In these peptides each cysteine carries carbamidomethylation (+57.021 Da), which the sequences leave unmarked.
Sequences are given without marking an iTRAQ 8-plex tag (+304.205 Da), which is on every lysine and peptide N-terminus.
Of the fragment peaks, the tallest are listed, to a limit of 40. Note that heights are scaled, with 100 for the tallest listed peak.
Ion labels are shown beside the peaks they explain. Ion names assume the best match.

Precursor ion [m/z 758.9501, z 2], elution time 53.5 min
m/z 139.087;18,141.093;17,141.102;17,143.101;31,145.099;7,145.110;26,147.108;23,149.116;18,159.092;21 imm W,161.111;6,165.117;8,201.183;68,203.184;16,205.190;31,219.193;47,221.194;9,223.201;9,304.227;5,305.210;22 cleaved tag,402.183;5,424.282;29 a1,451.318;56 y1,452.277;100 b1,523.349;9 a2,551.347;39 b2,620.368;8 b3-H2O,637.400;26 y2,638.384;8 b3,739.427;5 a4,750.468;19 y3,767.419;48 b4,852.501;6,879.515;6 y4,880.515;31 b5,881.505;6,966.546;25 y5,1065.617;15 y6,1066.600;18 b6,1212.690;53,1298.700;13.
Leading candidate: FVSELWK
Confidence: 99%
Modifications: only the fixed ones
Error: -3.6 ppm
Share of listed intensity explained: 53%
Cleavages seen: 6 of 6
Observed mass: 1515.886 Da

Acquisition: Enzymatic digestion was performed using trypsin. MS instrument: Q Exactive.